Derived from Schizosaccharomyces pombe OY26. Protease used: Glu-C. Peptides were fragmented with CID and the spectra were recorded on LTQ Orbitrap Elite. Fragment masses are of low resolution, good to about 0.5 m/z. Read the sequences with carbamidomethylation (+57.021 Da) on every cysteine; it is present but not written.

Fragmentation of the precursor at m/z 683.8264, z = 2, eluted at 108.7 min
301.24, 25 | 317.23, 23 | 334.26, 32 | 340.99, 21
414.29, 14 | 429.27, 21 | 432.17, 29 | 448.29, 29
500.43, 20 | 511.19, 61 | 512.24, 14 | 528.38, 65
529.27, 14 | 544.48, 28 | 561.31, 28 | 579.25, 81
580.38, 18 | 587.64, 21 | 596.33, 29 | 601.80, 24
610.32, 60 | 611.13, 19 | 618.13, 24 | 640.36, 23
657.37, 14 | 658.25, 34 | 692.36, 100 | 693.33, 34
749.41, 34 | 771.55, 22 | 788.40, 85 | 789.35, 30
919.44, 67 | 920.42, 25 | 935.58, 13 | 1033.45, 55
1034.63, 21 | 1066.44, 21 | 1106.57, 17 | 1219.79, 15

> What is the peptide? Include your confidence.
DGKMFIGGLNWE 0.99

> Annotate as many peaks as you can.
b6 = 692.36, y7 = 788.40, b5 = 579.25, b9 = 919.44, b11^2 = 610.32, b10 = 1033.45, b7 = 749.41, y6-17 = 658.25, b6 M+1 = 693.33, y2 = 334.26, y7 M+1 = 789.35, b4 = 432.17, y3 = 448.29, y4 or b5-18 = 561.31, b3 = 301.24, b9 M+1 = 920.42, y9 = 1066.44, b10 M+1 = 1034.63, b5 M+1 = 580.38, b4-18 = 414.29, y6-18 = 657.37, y8 = 935.58

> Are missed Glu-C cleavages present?
None present.

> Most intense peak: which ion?
m/z: 692.36 | Ion: b6 | Description: the first 6 residues (DGKMFI), charge 1+